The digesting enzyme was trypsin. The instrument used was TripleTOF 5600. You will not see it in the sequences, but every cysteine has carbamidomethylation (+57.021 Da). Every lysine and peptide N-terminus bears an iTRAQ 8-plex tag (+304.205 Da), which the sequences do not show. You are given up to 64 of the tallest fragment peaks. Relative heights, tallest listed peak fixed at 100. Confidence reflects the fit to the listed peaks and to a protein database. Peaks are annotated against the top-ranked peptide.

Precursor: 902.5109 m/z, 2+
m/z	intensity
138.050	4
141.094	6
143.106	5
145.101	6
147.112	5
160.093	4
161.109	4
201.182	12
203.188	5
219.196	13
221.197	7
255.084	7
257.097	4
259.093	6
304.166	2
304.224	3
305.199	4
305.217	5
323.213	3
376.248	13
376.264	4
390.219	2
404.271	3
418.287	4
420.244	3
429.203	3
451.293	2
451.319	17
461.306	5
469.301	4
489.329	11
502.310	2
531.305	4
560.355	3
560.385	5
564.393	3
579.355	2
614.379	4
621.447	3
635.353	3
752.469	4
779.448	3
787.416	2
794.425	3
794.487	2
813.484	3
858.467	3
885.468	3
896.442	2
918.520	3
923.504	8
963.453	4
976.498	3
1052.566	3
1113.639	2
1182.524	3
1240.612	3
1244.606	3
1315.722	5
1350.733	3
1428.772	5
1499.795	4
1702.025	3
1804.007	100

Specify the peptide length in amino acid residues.
11 residues long.

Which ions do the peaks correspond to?
| m/z | ion |
|---|---|
| 451.319 | y1+ +K |
| 564.393 | y2+ +I |
| 752.469 | y4+ +MG |
| 1428.772 | y10+ |
| 376.248 | b1+ +A |
| 489.329 | b2+ +I |
| 794.487 | b5+ +ASF |
| 923.504 | b6+ +E |
| 1052.566 | b7+ +E |
| 1240.612 | b9+ +MG |
| 1804.007 | prec+ |

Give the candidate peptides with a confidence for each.
#1 AIASFEEMGIK | 99%

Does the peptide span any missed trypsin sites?
None were missed.